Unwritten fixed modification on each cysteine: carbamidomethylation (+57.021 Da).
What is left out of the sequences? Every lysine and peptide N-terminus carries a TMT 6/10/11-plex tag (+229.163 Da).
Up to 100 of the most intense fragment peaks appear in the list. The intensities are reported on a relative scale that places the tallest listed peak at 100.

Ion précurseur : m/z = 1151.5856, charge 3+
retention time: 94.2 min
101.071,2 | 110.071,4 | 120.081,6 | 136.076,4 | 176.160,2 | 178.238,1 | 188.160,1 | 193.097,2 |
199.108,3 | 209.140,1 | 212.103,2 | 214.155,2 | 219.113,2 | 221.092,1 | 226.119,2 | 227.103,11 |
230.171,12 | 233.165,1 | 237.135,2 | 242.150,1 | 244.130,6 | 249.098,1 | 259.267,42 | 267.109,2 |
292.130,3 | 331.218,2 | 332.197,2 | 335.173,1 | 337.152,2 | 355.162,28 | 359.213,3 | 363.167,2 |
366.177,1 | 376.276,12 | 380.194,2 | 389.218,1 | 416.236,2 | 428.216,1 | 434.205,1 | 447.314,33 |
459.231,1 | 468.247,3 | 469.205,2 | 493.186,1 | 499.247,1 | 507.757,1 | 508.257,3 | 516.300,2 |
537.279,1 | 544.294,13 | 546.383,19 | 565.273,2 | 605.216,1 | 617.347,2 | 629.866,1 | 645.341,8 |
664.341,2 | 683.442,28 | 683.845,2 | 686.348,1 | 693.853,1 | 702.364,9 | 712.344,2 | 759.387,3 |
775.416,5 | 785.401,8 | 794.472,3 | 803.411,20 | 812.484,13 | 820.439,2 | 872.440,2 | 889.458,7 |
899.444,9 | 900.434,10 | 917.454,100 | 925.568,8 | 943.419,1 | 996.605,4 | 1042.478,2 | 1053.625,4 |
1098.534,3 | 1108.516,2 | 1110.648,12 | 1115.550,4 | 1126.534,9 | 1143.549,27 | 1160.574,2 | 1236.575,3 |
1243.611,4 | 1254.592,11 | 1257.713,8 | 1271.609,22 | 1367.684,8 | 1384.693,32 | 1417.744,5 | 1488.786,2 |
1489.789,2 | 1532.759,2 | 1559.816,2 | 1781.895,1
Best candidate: EGQTGTNPEQLFAAGYAACFGGALEHVAK
Assignment confidence: confident, 99%
PTMs: only the fixed ones | Elemental formula: C147[13C]8H236N38[15N]2O47S | Monoisotopic mass: 3451.7236 Da | Precursor error: +3.3 ppm | Bonds covered: 23 of 28 | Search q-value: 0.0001 | From protein: Organic hydroperoxide resistance protein OhrB (ohrB, P80242) | Protein positions: 37-65 | Taxon: Bacillus subtilis | Measured neutral mass: 3451.735 Da | Residues the ladder does not order: P8-E9, F12-Y16
Explained peaks: 376.28 -> y1 | 447.31 -> y2 | 546.38 -> y3 | 683.44 -> y4 | 812.48 -> y5 | 925.57 -> y6 | 996.61 -> y7 | 1053.63 -> y8 | 1110.65 -> y9 | 1257.71 -> y10 | 1417.74 -> y11 | 1488.79 -> y12 | 1559.82 -> y13 | 359.21 -> b1 | 416.24 -> b2 | 544.29 -> b3 | 645.34 -> b4 | 702.36 -> b5 | 803.41 -> b6 | 917.45 -> b7 | 1143.55 -> b9 | 1271.61 -> b10 | 1384.69 -> b11 | 794.47 -> y5-H2O | 785.40 -> b6-H2O | 899.44 -> b7-H2O | 900.43 -> b7-NH3 | 1254.59 -> b10-NH3 | 331.22 -> a1 | 516.30 -> a3 | 617.35 -> a4 | 775.42 -> a6 | 889.46 -> a7 | 1115.55 -> a9 | 1243.61 -> a10 | 193.10 -> GY-CO internal | 199.11 -> PE-CO internal | 209.14 -> HV-CO internal | 212.10 -> NP internal | 214.16 -> QL-CO internal | 219.11 -> FA internal | 221.09 -> GY internal | 227.10 -> PE internal | 237.14 -> HV internal | 242.15 -> QL internal | 249.10 -> EH-H2O internal | 267.11 -> EH internal | 292.13 -> AGY internal | 332.20 -> LFA internal | 337.15 -> PEQ-H2O internal | 355.16 -> PEQ internal | 363.17 -> AAGY internal | 366.18 -> EHV internal | 380.19 -> LEH internal | 389.22 -> QLF internal | 468.25 -> PEQL internal | 469.21 -> NPEQ internal | 686.35 -> PEQLFA internal | 101.07 -> Imm-Q | 110.07 -> Imm-H | 120.08 -> Imm-F | 136.08 -> Imm-Y | 230.17 -> intact tag | 1489.79 -> y12 iso1

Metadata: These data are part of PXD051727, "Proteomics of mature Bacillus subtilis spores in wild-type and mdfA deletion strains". The analysed material came from Bacillus subtilis PY79. Proteolysis was carried out with trypsin. Analysis was carried out on Orbitrap Fusion.